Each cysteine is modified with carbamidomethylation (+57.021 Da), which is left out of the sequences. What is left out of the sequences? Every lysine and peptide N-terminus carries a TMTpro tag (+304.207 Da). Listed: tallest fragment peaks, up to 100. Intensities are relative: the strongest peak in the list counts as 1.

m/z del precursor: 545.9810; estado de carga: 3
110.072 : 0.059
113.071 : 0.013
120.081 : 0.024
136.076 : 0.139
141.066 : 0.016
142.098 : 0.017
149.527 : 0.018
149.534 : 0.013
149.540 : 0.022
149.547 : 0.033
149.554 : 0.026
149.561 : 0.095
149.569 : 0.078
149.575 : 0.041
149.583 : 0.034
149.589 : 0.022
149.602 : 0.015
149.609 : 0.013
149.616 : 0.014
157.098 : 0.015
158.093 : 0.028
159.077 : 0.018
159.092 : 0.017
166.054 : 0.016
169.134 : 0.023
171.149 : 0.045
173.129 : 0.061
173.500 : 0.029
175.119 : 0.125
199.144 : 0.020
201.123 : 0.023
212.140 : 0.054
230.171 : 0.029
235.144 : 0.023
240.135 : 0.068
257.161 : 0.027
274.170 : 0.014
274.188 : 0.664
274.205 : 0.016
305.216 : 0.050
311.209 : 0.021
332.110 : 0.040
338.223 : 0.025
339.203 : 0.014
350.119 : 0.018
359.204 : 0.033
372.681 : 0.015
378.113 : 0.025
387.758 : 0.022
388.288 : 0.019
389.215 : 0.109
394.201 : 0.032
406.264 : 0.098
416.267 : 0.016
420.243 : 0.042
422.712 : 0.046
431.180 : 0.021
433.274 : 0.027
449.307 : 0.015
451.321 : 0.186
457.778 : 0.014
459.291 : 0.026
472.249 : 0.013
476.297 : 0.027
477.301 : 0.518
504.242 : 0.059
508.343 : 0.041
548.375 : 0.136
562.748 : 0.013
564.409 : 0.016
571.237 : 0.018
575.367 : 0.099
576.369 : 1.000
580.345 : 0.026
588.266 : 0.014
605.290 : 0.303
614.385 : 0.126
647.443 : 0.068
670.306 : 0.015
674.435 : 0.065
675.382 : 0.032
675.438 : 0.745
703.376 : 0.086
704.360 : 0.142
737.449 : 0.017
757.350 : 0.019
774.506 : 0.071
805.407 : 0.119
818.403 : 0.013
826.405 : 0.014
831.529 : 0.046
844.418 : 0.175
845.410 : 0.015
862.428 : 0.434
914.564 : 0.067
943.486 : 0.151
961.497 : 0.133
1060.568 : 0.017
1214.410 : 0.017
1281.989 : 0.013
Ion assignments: 175.12 y1 +R, 274.19 y2 +V, 389.22 y3 +D, 504.24 y4 +D, 605.29 y5 +T, 704.36 y6 +V, 805.41 y7 +T, 862.43 y8 +G, 961.50 y9 +V, 1060.57 y10 +V, 406.26 b1 +T, 477.30 b2 +A, 576.37 b3 +V, 675.44 b4 +V, 774.51 b5 +V, 831.53 b6 +G, 158.09 y1-NH3, 257.16 y2-NH3, 588.27 y5-NH3, 394.20 y7-H2O²⁺, 844.42 y8-H2O, 845.41 y8-NH3, 422.71 y8-H2O²⁺, 943.49 y9-H2O, 472.25 y9-H2O²⁺, 459.29 b2-H2O, 914.56 b7-H2O, 449.31 a2, 548.38 a3, 647.44 a4, 141.07 int(GT-H2O), 157.10 int(VG), 159.08 int(GT), 171.15 int(VV-CO), 173.13 int(TV-CO), 199.14 int(VV), 201.12 int(TV), 332.11 int(TDD), 431.18 int(VTDD), 305.22 whole tag
Possible peptides:
1. TAVVVGTVTDDVR: secure, 99%
Molecular formula: C64[13C]7H123N17[15N]2O24 | Matched intensity: 73% | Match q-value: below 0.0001 | Order taken from the database: none

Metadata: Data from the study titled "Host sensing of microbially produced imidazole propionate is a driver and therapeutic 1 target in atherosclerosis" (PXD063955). The sample was obtained from Mus musculus. Peptides were generated by digestion with trypsin. Tandem mass spectra were obtained on Orbitrap Fusion by means of HCD fragmentation.